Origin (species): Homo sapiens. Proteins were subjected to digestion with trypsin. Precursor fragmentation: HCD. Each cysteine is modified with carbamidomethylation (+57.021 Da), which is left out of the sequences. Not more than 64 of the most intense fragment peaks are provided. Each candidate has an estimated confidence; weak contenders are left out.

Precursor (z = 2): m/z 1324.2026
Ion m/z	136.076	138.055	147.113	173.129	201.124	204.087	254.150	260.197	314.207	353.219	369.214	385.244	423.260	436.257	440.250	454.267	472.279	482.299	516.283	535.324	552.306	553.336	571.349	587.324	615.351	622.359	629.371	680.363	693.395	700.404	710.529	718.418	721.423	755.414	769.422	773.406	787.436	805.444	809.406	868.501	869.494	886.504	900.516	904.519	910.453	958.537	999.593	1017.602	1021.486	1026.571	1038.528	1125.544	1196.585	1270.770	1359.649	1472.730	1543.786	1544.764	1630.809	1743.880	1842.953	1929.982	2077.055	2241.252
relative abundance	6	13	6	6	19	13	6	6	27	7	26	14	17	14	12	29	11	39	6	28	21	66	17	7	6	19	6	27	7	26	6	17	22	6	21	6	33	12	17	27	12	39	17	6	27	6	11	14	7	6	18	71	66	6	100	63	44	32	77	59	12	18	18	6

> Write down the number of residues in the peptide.
24 amino acid residues.

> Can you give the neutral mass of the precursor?
2646.391 Da, from (m/z − 1.00728) × 2.

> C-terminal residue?
That is lysine (K).

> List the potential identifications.
TVLASVFSVLSAIYASQTEQEYLK 0.99

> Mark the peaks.
| m/z | ion |
|---|---|
| 136.08 | Y immonium |
| 147.11 | y1 |
| 173.13 | a2 |
| 201.12 | b2 |
| 260.20 | y2 |
| 314.21 | b3 |
| 385.24 | b4 |
| 423.26 | y3 |
| 454.27 | b5-H2O |
| 472.28 | b5 |
| 552.31 | y4 |
| 553.34 | b6-H2O |
| 571.35 | b6 |
| 680.36 | y5 |
| 700.40 | b7-H2O |
| 718.42 | b7 |
| 787.44 | b8-H2O |
| 805.44 | b8 |
| 809.41 | y6 |
| 886.50 | b9-H2O |
| 904.52 | b9 |
| 910.45 | y7 |
| 999.59 | b10-H2O |
| 1017.60 | b10 |
| 1021.49 | y8-NH3 |
| 1125.54 | y9 |
| 1196.59 | y10 |
| 1359.65 | y11 |
| 1472.73 | y12 |
| 1543.79 | y13 |
| 1630.81 | y14 |
| 1743.88 | y15 |
| 1842.95 | y16 |
| 1929.98 | y17 |
| 2077.06 | y18 |

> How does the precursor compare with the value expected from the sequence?
Calculated m/z: 1324.1969; error: +4.3 ppm.